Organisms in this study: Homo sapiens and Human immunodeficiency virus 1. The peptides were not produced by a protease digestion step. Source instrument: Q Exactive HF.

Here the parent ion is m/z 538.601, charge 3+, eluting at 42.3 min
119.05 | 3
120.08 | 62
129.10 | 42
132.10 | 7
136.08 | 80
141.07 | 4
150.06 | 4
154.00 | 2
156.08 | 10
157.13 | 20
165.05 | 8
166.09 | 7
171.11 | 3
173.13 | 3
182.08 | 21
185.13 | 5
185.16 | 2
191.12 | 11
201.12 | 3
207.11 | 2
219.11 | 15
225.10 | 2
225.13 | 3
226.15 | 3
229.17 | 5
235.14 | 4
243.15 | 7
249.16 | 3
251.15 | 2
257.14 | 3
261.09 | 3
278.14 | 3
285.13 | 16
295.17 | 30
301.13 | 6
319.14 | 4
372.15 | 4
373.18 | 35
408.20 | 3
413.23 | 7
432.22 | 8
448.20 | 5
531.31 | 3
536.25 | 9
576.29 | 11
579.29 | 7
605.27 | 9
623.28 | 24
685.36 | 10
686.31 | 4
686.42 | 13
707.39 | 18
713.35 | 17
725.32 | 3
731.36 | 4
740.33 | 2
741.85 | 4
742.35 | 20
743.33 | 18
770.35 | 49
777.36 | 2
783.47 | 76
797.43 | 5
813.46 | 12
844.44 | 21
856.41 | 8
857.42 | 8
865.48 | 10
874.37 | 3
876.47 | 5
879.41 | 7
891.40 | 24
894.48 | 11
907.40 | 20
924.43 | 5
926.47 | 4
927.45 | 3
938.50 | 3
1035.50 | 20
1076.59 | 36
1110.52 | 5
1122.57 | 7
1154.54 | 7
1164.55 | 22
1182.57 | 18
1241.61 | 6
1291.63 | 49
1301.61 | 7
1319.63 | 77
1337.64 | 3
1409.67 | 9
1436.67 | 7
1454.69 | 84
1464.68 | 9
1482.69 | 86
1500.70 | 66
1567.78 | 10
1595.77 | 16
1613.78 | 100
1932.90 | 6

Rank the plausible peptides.
RTDYSFHKFHYL
Assignment confidence: almost certain, 99%

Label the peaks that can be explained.
Imm-F = 120.08, y1 = 132.10, Imm-Y = 136.08, y2 = 295.17, b3 = 373.18, internal FHK = 413.23, y3 = 432.22, internal FHY = 448.20, b4 = 536.25, internal KFHY = 576.29, y4 = 579.29, b5-H2O = 605.27, b5 = 623.28, y5 = 707.39, b11²⁺ = 741.85, a6 = 742.35, b6 = 770.35, y6 = 844.44, a7 = 879.41, b7 = 907.40, b8 = 1035.50, b9-H2O = 1164.55, b9 = 1182.57, y9 = 1241.61, a10 = 1291.63, b10-H2O = 1301.61, b10 = 1319.63, a11 = 1454.69, b11-H2O = 1464.68, b11 = 1482.69, precursor = 1613.78

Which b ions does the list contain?
b3, b4, b5, b6, b7, b8, b9, b10 and b11.